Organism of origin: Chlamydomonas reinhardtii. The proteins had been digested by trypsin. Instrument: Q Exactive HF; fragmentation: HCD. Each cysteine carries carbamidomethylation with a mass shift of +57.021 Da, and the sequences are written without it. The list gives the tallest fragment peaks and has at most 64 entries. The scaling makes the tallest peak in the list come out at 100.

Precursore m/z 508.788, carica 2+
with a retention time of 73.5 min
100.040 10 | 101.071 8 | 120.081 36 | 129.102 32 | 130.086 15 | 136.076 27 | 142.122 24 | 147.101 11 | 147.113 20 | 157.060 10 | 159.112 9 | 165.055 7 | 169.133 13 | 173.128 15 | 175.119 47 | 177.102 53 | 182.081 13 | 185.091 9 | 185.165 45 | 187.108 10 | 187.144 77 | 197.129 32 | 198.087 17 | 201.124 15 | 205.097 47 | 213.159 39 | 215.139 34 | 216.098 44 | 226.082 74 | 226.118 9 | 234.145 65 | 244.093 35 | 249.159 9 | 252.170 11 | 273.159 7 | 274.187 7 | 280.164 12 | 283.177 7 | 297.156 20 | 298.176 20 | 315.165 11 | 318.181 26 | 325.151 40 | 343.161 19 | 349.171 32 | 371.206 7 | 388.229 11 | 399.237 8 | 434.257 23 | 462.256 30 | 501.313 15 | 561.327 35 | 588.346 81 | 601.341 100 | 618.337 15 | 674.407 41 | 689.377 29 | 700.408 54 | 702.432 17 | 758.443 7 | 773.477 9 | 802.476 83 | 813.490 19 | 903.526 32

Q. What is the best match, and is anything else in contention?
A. [Acetyl]-GGSVIVIDSK
P(correct): 99%

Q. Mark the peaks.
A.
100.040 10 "b(1)" | 101.071 8 "unassigned" | 120.081 36 "unassigned" | 129.102 32 "y(1)-H2O" | 130.086 15 "y(1)-NH3" | 136.076 27 "unassigned" | 142.122 24 "unassigned" | 147.101 11 "unassigned" | 147.113 20 "y(1)" | 157.060 10 "b(2)" | 159.112 9 "unassigned" | 165.055 7 "unassigned" | 169.133 13 "unassigned" | 173.128 15 "unassigned" | 175.119 47 "unassigned" | 177.102 53 "unassigned" | 182.081 13 "unassigned" | 185.091 9 "unassigned" | 185.165 45 "unassigned" | 187.108 10 "unassigned" | 187.144 77 "unassigned" | 197.129 32 "unassigned" | 198.087 17 "unassigned" | 201.124 15 "unassigned" | 205.097 47 "unassigned" | 213.159 39 "unassigned" | 215.139 34 "unassigned" | 216.098 44 "a(3)" | 226.082 74 "b(3)-H2O" | 226.118 9 "unassigned" | 234.145 65 "y(2)" | 244.093 35 "b(3)" | 249.159 9 "unassigned" | 252.170 11 "unassigned" | 273.159 7 "unassigned" | 274.187 7 "unassigned" | 280.164 12 "unassigned" | 283.177 7 "unassigned" | 297.156 20 "unassigned" | 298.176 20 "unassigned" | 315.165 11 "a(4)" | 318.181 26 "unassigned" | 325.151 40 "b(4)-H2O" | 343.161 19 "b(4)" | 349.171 32 "y(3)" | 371.206 7 "unassigned" | 388.229 11 "unassigned" | 399.237 8 "unassigned" | 434.257 23 "unassigned" | 462.256 30 "y(4)" | 501.313 15 "unassigned" | 561.327 35 "y(5)" | 588.346 81 "unassigned" | 601.341 100 "unassigned" | 618.337 15 "unassigned" | 674.407 41 "y(6)" | 689.377 29 "unassigned" | 700.408 54 "unassigned" | 702.432 17 "unassigned" | 758.443 7 "unassigned" | 773.477 9 "y(7)" | 802.476 83 "unassigned" | 813.490 19 "unassigned" | 903.526 32 "unassigned"
Probable co-eluting peptide: ITTLSLNVR (2+), giving y(1) (175.119), b(2) (215.139), y(2) (274.187), y(3) (388.229), y(4) (501.313), y(5) (588.346), y(7) (802.476), y(8) (903.526)